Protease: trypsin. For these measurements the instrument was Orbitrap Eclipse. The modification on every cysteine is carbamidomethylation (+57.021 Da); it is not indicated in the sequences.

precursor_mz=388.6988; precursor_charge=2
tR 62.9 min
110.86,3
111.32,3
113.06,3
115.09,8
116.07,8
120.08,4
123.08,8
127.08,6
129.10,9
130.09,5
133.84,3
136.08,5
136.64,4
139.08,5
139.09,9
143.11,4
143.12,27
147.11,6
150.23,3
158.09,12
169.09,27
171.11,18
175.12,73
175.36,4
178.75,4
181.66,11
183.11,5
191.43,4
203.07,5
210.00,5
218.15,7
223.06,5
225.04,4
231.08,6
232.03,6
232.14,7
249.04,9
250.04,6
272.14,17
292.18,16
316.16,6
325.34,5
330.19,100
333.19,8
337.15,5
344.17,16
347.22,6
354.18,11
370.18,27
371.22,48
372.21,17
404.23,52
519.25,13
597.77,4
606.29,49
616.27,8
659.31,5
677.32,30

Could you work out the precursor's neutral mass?
775.383 Da, the result of (m/z minus 1.00728) times 2.

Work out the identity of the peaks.
y1 (175.12); y2 (232.14); y3 (333.19); y4 (404.23); y5 (519.25); y6 (606.29); y7 (677.32); b2 (171.11); y1-NH3 (158.09); y3-NH3 (316.16); y7-H2O (659.31); a2 (143.12)

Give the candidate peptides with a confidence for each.
* VASDATGR (99%)

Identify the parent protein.
Pyruvate kinase (pyk, P9WKE5), residues 53 to 60.

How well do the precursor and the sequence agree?
m/z calculated: 388.6985. Resulting error: +0.8 ppm.

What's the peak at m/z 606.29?
The ion observed at m/z 606.29 is y6. It represents the last 6 residues (SDATGR), charge 1+.

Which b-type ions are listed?
b2.